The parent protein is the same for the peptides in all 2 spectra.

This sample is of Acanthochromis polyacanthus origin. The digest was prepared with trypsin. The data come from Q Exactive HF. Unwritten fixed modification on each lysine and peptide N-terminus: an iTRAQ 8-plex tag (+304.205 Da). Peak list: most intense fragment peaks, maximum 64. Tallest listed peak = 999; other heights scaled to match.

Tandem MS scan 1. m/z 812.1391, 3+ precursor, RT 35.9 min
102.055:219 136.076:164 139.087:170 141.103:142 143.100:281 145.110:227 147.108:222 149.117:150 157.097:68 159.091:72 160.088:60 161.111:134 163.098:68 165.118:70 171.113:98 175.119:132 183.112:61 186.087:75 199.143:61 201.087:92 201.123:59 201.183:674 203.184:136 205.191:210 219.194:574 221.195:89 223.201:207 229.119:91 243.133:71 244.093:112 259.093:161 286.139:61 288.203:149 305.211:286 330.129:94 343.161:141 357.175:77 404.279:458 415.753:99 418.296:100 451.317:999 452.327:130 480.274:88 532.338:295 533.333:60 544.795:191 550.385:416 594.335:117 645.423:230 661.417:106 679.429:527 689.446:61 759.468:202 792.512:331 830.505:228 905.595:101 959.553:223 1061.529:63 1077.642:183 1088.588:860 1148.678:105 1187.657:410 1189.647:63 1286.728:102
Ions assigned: 451.317 = y1 +K, 550.385 = y2 +V, 679.429 = y3 +E, 792.512 = y4 +I, 905.595 = y5 +L, 1077.642 = y7 +GD, 1148.678 = y8 +A, 404.279 = b1 +V, 532.338 = b2 +Q, 645.423 = b3 +I, 759.468 = b4 +N, 830.505 = b5 +A, 959.553 = b6 +E, 1088.588 = b7 +E, 1187.657 = b8 +V, 1286.728 = b9 +V, 661.417 = y3-H2O, 171.113 = int. VA, 186.087 = int. NA, 199.143 = int. VV, 201.087 = int. AE, 201.123 = int. EV-CO, 229.119 = int. EV, 243.133 = int. IE, 244.093 = int. AGD, 259.093 = int. EE, 286.139 = int. GDL, 330.129 = int. AEE, 343.161 = int. VAGD, 357.175 = int. AGDL, 102.055 = immonium E, 305.211 = whole tag
Sequence: VQINAEEVVAGDLIEVK (confidence 99%)

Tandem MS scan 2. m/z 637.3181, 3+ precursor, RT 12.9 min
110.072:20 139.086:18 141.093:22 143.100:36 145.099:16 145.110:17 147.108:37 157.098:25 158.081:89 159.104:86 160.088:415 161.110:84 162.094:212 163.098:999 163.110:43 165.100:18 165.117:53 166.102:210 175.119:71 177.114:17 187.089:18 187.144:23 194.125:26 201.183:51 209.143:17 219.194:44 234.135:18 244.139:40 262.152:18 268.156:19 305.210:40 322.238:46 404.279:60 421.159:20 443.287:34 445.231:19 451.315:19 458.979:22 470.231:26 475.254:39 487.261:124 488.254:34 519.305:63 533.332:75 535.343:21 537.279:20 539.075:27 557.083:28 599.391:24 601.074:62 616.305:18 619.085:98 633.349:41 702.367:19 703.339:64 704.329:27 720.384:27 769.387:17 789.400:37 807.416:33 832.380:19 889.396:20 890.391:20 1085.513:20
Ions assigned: 175.119 = y1 +R, 262.152 = y2 +S, 487.261 = y4 +PQ, 244.139 = y4(2+), 616.305 = y5 +E, 703.339 = y6 +S, 832.380 = y7 +E, 889.396 = y8 +G, 404.279 = b1 +V, 519.305 = b2 +D, 633.349 = b3 +N, 720.384 = b4 +S, 807.416 = b5 +S, 470.231 = y4-NH3, 1085.513 = y10-H2O, 702.367 = b4-H2O, 789.400 = b5-H2O, 305.210 = whole tag, 890.391 = y8 M+1
Sequence: VDNSSLTGESEPQSR (confidence 99%)

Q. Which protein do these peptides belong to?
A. Sodium/potassium-transporting ATPase subunit alpha (A0A3Q1G984).

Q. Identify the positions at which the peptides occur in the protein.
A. VQINAEEVVAGDLIEVK (165-181), VDNSSLTGESEPQSR (200-214).

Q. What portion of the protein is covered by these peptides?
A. 3% coverage, from 32 of 1010 residues.